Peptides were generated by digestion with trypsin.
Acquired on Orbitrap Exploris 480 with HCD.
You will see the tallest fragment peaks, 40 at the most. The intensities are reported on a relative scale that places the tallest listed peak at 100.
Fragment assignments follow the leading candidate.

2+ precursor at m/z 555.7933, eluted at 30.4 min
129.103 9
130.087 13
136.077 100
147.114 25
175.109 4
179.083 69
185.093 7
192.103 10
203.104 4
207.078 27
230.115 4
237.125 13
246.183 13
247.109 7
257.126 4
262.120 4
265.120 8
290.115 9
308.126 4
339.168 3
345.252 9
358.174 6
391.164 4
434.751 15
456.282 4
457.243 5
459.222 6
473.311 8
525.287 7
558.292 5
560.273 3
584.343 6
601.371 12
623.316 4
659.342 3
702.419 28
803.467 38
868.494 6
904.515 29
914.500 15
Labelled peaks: 147.114 y1 +K | 246.183 y2 +V | 345.252 y3 +V | 473.311 y4 +Q | 601.371 y5 +Q | 702.419 y6 +T | 803.467 y7 +T | 904.515 y8 +T | 207.078 b1 +[Carbamyl]-Y | 308.126 b2 +T | 129.103 y1-H2O | 130.087 y1-NH3 | 456.282 y4-NH3 | 584.343 y5-NH3 | 290.115 b2-H2O | 391.164 b3-H2O | 179.083 a1 | 175.109 TT-CO internal | 185.093 TT-H2O internal | 203.104 TT internal | 230.115 TQ internal | 257.126 QQ internal | 358.174 TQQ internal | 457.243 TQQV internal | 459.222 TTQQ internal | 136.077 Y immonium
Proposed peptide: [Carbamyl]-YTTTQQVVK
Posterior probability: 0.85
Close rivals: none
Modified residues: carbamylation on the N-terminus
Elemental formula: C48H79N13O17
Precursor mass error: +0.3 ppm
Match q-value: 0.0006
Observed mass: 1109.572 Da
Residues whose order the peaks leave open: none